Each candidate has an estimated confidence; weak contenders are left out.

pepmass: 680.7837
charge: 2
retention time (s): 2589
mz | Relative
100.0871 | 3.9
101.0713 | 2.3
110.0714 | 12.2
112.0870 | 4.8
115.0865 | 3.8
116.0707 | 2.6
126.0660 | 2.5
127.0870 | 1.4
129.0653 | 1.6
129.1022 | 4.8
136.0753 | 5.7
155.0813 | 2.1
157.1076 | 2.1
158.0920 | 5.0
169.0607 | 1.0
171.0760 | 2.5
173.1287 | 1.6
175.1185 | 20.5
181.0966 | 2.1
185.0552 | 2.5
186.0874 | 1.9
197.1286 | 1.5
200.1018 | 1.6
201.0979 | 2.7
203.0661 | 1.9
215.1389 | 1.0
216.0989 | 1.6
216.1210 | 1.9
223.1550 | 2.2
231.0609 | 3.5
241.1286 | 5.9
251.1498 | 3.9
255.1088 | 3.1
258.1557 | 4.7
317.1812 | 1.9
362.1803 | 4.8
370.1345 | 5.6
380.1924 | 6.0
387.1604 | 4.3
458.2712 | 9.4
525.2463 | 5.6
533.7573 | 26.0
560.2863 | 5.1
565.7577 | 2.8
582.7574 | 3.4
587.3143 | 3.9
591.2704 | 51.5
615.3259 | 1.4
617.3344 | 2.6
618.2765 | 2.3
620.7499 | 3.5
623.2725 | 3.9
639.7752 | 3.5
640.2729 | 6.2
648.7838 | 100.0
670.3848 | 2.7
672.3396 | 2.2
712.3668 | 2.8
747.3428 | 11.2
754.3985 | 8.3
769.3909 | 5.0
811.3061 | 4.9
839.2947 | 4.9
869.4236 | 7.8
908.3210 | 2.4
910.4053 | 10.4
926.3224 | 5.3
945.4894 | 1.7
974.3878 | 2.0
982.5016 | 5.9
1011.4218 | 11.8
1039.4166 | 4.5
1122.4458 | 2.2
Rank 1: DDRYC(cam)ESIM(ox)R
Assignment confidence: 0.99
Calculated monoisotopic mass: 1359.5547 Da; Intensity explained: 66%; Cleavages seen: 7 of 9; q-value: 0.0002; Protein: Angiogenin (ANG, P03950); Protein positions: 46-55; Observed mass: 1359.553 Da; Stretches of unproven order: Y4-E6
Assigned peaks:
* 112.0870 = imm(R-NH3)
* 136.0753 = imm(Y)
* 157.1076 = y1-H2O
* 158.0920 = y1-NH3
* 175.1185 = y1
* 203.0661 = a2
* 231.0609 = b2
* 258.1557 = y2-CH4SO
* 370.1345 = b3-NH3
* 387.1604 = b3
* 458.2712 = y4-CH4SO
* 533.7573 = y8-CH4SO++
* 565.7577 = y8++
* 587.3143 = y5-CH4SO
* 591.2704 = y9-CH4SO++
* 623.2725 = y9++
* 648.7838 = prec-CH4SO++
* 747.3428 = y6-CH4SO
* 811.3061 = a6
* 839.2947 = b6
* 908.3210 = b7-H2O
* 910.4053 = y7-CH4SO
* 926.3224 = b7
* 1011.4218 = a8
* 1039.4166 = b8
* 1122.4458 = b9-CH4SO

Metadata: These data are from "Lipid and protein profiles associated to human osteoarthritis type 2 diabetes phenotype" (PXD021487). Taxonomy: Homo sapiens. Conditions of this sample: material: cartilage tissue; clinical group: osteoarthritis; extract: tryptic peptide digest. Proteolysis: trypsin. The mass spectrometer used was Q Exactive, with HCD as the fragmentation method.